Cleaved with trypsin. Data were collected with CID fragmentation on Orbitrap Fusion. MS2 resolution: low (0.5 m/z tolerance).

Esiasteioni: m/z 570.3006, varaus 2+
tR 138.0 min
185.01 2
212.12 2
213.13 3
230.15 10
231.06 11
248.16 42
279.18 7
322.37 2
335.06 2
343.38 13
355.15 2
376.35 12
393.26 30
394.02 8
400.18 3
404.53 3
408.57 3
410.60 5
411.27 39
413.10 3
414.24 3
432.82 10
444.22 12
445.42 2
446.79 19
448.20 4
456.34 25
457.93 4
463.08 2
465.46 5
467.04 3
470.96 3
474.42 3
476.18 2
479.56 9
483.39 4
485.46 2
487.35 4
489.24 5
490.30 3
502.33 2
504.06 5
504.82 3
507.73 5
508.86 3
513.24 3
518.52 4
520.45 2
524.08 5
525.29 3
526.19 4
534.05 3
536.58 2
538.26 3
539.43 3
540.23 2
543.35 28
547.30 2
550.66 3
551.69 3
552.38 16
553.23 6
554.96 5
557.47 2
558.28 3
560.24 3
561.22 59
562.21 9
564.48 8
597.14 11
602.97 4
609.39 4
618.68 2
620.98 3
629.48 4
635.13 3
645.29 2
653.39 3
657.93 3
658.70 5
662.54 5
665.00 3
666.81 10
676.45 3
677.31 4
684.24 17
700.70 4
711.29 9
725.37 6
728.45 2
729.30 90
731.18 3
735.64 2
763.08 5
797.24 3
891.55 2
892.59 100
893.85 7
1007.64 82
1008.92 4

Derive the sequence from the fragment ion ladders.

In neutral form, the 2+ precursor at m/z 570.3006 has a mass of 1138.587 Da.

Start at 19.018 (water plus a proton) and follow the y series from the C-terminus:
y2 248.16: +229.14 = a gap, perhaps D + N, or Q + T
y3 411.27: +163.11 = Y
y4 597.14: +185.87 = W
y5 684.24: +87.10 = S
From the end of the y ladder to the whole peptide (MH+): 455.35 = a gap, perhaps E + P, or L/I + L/I, after taking off the terminal +229.16

b ions in order from the N-terminus, measured from a proton (1.007):
b1 343.38: +342.37 = L/I with the terminal +229.16
b2 456.34: +112.96 = L/I
b3 543.35: +87.01 = S
b4 729.30: +185.95 = W
b5 892.59: +163.29 = Y
b6 1007.64: +115.05 = D
Subtract the last b ion from the whole peptide (MH+, less water): 113.94 = N

The match is (tmt)-ILSWYDN (calculated mass 1138.586 Da). Note that the steps do not separate L from I.

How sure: almost certain, 99%
Annotated peaks:
892.59,b(5)
729.30,b(4)
1007.64,b(6)
561.22,p-H2O 2+
248.16,y(2)
411.27,y(3)
393.26,y(3)-H2O
543.35,b(3)
456.34,b(2)
684.24,y(5)
343.38,b(1)
231.06,y(2)-NH3
597.14,y(4)
230.15,y(2)-H2O
711.29,b(4)-H2O